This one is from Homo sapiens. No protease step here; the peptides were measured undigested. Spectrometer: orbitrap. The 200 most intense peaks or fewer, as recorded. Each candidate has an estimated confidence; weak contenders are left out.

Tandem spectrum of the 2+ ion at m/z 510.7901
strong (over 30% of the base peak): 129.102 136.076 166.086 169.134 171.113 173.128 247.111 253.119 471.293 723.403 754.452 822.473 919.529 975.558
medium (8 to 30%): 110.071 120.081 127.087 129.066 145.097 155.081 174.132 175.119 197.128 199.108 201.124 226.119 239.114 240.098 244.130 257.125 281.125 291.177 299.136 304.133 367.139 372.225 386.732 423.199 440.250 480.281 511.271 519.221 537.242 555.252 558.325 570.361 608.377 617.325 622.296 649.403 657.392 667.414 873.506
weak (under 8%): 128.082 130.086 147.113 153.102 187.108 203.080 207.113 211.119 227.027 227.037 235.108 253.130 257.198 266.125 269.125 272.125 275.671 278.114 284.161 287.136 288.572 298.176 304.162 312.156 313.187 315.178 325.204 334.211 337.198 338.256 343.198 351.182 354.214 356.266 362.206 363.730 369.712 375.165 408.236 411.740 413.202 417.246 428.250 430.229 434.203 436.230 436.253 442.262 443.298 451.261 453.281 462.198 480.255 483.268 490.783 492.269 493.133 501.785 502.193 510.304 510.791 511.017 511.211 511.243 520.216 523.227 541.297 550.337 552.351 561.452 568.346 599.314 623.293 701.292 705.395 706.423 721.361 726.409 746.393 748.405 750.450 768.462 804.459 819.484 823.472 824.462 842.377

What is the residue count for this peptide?
Its length is 9 residues.

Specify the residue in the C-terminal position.
That is phenylalanine (F).

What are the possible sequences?
1. TPVDKKVSF, 0.99

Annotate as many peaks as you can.
y1 (166.086), y2 (253.119), y4 (480.281), y5 (608.377), y6 (723.403), y6^2 (362.206), y7 (822.473), y7^2 (411.740), y8 (919.529), b2 (199.108), b3 (298.176), b4 (413.202), b5 (541.297), b7 (768.462), b8^2 (428.250), y2-H2O (235.108), y6-H2O (705.395), y7-H2O (804.459), y8-H2O^2 (451.261), b7-H2O (750.450), a2 (171.113), parent-H2O^2 (501.785), parent^2 (510.791), internal PVD (312.156), internal VDK (343.198), internal KKV (356.266), internal DKK (372.225), internal PVDK (440.250), internal KKVS (443.298), internal VDKK (471.293), internal PVDKK (568.346), internal PVDKKV (667.414), immonium F (120.081), y7 13C (823.472)

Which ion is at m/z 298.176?
m/z 298.176 is identified as b3, representing the first 3 residues (TPV), charge 1+.

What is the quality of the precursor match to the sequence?
The theoretical value, m/z 510.7898, yields a relative error of +0.5 ppm.

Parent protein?
Protein fantom (RPGRIP1L, Q68CZ1), residues 969 to 977.